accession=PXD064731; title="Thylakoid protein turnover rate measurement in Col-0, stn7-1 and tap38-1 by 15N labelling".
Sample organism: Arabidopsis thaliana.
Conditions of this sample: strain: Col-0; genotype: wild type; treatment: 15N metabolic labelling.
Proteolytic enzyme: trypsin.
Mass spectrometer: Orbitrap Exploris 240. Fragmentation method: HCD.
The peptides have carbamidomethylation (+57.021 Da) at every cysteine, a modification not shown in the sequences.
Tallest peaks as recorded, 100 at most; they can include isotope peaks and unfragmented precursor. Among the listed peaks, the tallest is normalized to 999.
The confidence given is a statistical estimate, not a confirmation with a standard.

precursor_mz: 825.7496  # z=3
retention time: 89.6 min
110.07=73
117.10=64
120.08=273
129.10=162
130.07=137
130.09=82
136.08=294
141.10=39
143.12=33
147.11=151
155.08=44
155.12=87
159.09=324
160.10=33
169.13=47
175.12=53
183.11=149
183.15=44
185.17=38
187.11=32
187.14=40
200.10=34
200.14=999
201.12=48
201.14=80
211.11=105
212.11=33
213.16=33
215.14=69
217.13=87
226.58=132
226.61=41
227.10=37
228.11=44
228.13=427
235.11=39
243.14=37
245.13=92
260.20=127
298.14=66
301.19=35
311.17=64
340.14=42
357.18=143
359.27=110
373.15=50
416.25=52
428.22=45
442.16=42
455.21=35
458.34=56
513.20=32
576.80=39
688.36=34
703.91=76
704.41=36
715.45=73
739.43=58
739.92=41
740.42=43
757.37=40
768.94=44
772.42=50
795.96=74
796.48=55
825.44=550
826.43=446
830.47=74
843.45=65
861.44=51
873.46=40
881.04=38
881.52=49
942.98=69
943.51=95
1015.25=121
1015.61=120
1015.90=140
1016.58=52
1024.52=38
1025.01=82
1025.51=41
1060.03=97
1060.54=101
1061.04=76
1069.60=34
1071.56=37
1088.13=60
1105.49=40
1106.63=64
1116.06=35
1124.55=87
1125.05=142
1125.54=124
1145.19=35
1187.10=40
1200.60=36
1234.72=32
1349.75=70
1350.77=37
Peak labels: 147.11 y1 +K, 260.20 y2 +I, 359.27 y3 +V, 458.34 y4 +V, 715.45 y6 +AW, 830.47 y7 +D, 1106.63 y9 +YI, 1234.72 y10 +K, 1349.75 y11 +D, 861.44 y14²⁺ +DAW, 942.98 y15²⁺ +Y, 1024.52 y16²⁺ +Y, 1060.03 y17²⁺ +A, 1124.55 y18²⁺ +E, 228.13 b2 +NL, 357.18 b3 +E, 428.22 b4 +A, 129.10 y1-H2O, 130.09 y1-NH3, 1116.06 y18-NH3²⁺, 211.11 b2-NH3, 200.14 a2, 185.17 internal VI-CO, 213.16 internal VI, 215.14 internal LE-CO, 235.11 internal AY, 243.14 internal LE, 373.15 internal DAW, 442.16 internal YYD, 513.20 internal AYYD, 136.08 Imm-Y, 159.09 Imm-W, 160.10 Imm-W M+1, 201.14 a2 M+1, 1060.54 y17²⁺ M+1, 1061.04 y17²⁺ M+2, 1125.05 y18²⁺ M+1, 1125.54 y18²⁺ M+2
Proposed peptide: NLEAYYDAWDKYIDAWVVIK
How sure: 99%
Lower-ranked matches: none in contention
Modified residues: none
Molecular formula: C119H167N25O33
Error: +4.5 ppm
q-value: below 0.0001
Neutral mass: 2474.227 Da
Order taken from the database: N1-L2, D7-W9, Y12-I13, A15-W16